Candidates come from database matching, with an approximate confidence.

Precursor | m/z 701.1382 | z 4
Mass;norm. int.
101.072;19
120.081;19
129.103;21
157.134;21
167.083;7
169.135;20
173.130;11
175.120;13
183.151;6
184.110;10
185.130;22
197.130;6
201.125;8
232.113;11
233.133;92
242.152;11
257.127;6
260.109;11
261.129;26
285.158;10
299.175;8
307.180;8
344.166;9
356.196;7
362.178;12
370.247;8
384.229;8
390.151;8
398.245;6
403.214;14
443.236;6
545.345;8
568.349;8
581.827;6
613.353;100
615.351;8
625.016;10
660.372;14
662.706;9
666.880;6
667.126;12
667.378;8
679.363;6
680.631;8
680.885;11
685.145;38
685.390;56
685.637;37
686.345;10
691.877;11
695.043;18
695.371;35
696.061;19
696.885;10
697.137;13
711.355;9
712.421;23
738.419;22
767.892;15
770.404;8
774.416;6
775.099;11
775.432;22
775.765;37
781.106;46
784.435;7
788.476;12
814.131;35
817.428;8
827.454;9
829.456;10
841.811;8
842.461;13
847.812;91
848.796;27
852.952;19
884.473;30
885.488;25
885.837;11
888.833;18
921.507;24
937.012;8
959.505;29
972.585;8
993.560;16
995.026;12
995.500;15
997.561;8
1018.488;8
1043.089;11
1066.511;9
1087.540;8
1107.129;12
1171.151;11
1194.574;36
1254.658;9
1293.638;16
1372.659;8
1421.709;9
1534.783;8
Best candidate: M[+15.9949]ITVQQVITDRDTLAQALKDKIER (99%)
Modified residues: oxidation on M1
Elemental formula: C119H209N35O40S
Calculated mass: 2800.5117 Da
Mass error: +4.3 ppm
Bonds covered: 12 of 23
Protein: UDP-N-acetyl-D-glucosamine 6-dehydrogenase (DEACI_0263, A0A8S0XUQ6)
Position in protein: 1-24
Species: Acididesulfobacillus acetoxydans
Neutral mass: 2800.524 Da
Order not fixed by the main ion series: M1-I2, T9-Q16, A17-L18, K21-E23
Peak identities:
101.072: immonium Q
175.120: y_1
197.130: b_2-CH4SO
233.133: a_2
261.129: b_2
344.166: b_3-H2O
356.196: internal VQQ
362.178: b_3
384.229: internal LAQA
443.236: b_4-H2O
545.345: y_4
625.016: y_16+++
660.372: y_5
662.706: y_17+++
685.145: p-CH4SO++++
685.390: p-CH4SO++++ isotope
685.637: p-CH4SO++++ 2nd isotope
696.885: p-NH3++++
697.137: p-NH3++++ isotope
738.419: y_19+++
781.106: y_20+++
788.476: y_6
814.131: y_21+++
842.461: b_15-H2O++
847.812: y_22+++
937.012: y_16++
972.585: y_8
993.560: y_17++
1043.089: y_18++
1107.129: y_19++
1171.151: y_20++
Further peaks fit a co-eluting peptide: LAGGVAVIQVGAATETEMKEK (3+), giving b_2 185.130, b_3 242.152, b_4 299.175, b_5 398.245, b_7 568.349, y_9 1066.511, y_11 1194.574, y_12 1293.638, y_13 1421.709, y_14 1534.783

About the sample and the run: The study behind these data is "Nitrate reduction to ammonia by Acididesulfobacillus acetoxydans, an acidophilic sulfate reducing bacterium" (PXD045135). This sample is of Acididesulfobacillus acetoxydans origin. Recorded for this sample: strain: DSM 29876; material: cells; medium: anoxic basal medium with glycerol and yeast extract; time: mid-exponential phase; treatment: nitrate as electron acceptor (20 mM nitrate). Digestion: trypsin. Fragmentation by HCD; spectra measured on Orbitrap Exploris 480.